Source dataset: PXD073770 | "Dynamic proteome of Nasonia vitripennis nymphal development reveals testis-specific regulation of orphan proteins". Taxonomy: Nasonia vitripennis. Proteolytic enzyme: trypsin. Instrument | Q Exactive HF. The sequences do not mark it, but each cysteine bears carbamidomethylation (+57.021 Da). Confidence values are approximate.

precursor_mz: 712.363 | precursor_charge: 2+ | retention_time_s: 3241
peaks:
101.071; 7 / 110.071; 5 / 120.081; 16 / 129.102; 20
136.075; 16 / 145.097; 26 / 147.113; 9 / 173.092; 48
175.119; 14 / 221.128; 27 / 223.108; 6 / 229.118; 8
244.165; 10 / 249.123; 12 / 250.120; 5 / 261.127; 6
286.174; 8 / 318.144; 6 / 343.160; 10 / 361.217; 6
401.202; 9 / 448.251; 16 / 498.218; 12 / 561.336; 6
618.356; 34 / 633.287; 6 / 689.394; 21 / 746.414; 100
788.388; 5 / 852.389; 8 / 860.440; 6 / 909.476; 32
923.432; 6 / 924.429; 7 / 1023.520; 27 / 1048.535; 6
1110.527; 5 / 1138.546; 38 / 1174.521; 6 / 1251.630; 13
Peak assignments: 746.41 y8 | 173.09 b2 | 1138.55 y11 | 618.36 y6 | 909.48 y9 | 1023.52 y10 | 145.10 a2 | 689.39 y7 | 136.08 immonium Y | 448.25 y4 | 175.12 y1 | 1251.63 y12 | 498.22 b5-NH3 | 343.16 internal-LDN | 401.20 b4 | 286.17 b3 | 229.12 internal-LD | 361.22 y3 | 561.34 y5
Peptide: TALDNYGAGLSSVR
Confidence: secure
Calculated mass: 1422.7103 Da
Intensity explained: 71%
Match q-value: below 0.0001
Protein: 2-amino-3-ketobutyrate coenzyme A ligase, mitochondrial (100121329, A0A7M7G9W3)
Residues: 82-95
Stretches of unproven order: T1-A2, S12-V13